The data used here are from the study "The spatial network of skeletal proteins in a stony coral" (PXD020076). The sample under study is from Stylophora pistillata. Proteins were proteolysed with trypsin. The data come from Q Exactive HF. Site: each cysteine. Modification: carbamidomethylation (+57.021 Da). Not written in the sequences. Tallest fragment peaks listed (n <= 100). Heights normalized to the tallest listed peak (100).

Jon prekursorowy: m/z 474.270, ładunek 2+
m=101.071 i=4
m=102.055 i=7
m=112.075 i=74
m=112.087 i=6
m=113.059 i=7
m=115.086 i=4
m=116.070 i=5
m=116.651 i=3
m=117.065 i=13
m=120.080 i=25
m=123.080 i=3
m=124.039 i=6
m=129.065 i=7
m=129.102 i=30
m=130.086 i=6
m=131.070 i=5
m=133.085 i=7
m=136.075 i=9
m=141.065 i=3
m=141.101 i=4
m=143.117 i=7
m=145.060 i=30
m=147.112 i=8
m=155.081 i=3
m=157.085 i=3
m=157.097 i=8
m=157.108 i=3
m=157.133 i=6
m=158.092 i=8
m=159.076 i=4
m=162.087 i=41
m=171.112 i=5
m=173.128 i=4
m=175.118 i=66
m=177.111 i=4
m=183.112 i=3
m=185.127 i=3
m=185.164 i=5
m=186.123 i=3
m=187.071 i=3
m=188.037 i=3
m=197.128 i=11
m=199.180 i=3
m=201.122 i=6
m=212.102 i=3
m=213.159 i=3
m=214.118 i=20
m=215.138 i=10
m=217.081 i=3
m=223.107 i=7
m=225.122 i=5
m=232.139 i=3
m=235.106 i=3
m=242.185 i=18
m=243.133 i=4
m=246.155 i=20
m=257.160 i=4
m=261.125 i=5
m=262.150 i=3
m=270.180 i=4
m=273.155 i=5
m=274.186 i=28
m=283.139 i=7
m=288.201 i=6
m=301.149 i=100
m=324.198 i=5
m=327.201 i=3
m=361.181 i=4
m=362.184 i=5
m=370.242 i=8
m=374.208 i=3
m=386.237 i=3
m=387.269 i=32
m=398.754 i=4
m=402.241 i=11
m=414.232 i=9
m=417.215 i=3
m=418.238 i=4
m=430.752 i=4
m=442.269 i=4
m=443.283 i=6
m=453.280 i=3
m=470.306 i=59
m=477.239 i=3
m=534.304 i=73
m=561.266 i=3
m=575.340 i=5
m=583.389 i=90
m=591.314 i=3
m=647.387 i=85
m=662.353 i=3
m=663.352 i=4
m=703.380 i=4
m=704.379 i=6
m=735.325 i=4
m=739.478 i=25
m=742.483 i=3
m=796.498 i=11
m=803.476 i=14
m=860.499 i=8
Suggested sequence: SGK[+27.9949]IM[+15.9949]IVR, probability 0.90
Formula: C40H74N12O12S | Calculated mass: 946.5270 Da | Share of listed intensity explained: 63% | Precursor neutral mass: 946.525 Da
Assigned peaks: 112.087 is imm. R-NH3, 117.065 is a2, 145.060 is b2, 157.108 is y1-H2O, 158.092 is y1-NH3, 175.118 is y1, 185.164 is IV-CO internal, 186.123 is GK[+27.9949]-CO internal, 213.159 is IV internal, 214.118 is GK[+27.9949] internal, 242.185 is K[+27.9949]I-CO internal, 257.160 is y2-NH3, 261.125 is IM[+15.9949] internal, 270.180 is K[+27.9949]I internal, 273.155 is a3, 274.186 is y2, 283.139 is b3-H2O, 301.149 is b3, 324.198 is y5 2+, 327.201 is GK[+27.9949]I internal, 370.242 is y3-NH3, 374.208 is IM[+15.9949]I internal, 386.237 is a4, 387.269 is y3, 398.754 is y7-CH4SO 2+, 402.241 is y6 2+, 414.232 is b4, 417.215 is K[+27.9949]IM[+15.9949] internal, 430.752 is y7 2+, 442.269 is prec-CH4SO 2+, 470.306 is y4-CH4SO, 534.304 is y4, 561.266 is b5, 583.389 is y5-CH4SO, 647.387 is y5, 739.478 is y6-CH4SO, 796.498 is y7-CH4SO, 803.476 is y6, 860.499 is y7